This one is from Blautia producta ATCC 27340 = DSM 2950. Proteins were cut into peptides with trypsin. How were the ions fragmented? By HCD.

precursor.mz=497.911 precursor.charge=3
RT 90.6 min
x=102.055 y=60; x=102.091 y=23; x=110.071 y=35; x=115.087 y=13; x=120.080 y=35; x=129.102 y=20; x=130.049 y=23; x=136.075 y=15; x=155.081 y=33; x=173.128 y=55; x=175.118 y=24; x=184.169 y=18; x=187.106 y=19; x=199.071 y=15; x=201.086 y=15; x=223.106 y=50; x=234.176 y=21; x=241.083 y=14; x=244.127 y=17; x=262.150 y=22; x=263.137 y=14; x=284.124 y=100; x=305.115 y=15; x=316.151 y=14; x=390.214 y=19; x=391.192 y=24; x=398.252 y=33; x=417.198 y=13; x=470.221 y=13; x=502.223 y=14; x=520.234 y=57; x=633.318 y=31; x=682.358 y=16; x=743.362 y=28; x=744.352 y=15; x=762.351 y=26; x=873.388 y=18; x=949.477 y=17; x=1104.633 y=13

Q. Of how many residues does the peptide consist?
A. It has 13 residues.

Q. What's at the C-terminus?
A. Arginine, i.e. R.

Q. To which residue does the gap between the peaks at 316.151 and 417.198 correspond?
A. They sit 101.047 apart, and that matches threonine (T) (residue mass 101.048).

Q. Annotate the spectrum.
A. imm(E) = 102.055; a2 = 173.128; y1 = 175.118; y2 = 262.150; b3 = 316.151; y3 = 391.192; b4 = 417.198; y4-H2O = 502.223; y4 = 520.234; y5 = 633.318; y6-H2O = 744.352; y7-H2O = 873.388

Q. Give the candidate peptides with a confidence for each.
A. SIDTIAEELEESR (near certain)

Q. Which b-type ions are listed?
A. b3 and b4.